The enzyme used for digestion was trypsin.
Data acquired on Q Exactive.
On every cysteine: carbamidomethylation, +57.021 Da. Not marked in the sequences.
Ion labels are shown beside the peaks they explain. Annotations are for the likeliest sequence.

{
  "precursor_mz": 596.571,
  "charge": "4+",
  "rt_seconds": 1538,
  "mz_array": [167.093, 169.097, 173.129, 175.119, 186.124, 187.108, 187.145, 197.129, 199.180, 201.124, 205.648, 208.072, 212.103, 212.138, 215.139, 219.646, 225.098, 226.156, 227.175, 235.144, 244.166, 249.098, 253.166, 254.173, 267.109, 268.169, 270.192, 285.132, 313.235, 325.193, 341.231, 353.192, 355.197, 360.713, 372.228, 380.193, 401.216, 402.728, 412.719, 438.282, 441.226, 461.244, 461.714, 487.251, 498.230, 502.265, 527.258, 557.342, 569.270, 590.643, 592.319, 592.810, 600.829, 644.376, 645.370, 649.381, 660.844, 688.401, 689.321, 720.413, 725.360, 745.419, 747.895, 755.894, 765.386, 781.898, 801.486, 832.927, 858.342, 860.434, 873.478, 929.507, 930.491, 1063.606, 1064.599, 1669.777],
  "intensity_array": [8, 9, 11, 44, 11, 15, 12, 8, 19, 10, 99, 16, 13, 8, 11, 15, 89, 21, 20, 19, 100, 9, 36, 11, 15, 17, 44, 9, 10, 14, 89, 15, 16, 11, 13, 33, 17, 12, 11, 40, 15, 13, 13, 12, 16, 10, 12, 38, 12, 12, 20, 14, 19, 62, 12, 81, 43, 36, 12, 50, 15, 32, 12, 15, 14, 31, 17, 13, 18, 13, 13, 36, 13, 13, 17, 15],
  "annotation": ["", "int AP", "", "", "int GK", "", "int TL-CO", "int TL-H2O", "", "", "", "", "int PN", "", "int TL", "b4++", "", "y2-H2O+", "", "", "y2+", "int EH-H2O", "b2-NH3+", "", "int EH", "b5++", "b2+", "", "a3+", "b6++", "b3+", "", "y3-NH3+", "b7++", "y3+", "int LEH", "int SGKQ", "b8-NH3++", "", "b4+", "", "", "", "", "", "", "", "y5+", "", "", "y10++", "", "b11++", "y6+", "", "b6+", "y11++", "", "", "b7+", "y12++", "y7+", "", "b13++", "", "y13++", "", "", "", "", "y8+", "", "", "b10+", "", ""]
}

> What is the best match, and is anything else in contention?
LRAPPNATLEHFYQTSGKQPK (confidence 99%)

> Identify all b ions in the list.
b2, b3, b4, b5, b6, b7, b10, b11 and b13.

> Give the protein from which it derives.
Ceramide synthase 2 (Cers2, Q924Z4), residues 76 to 96.

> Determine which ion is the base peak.
The annotation at m/z 244.166 is y2+, which stands for the last 2 residues (PK), charge 1+.

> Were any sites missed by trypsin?
It contains 2, located after R2 and K18.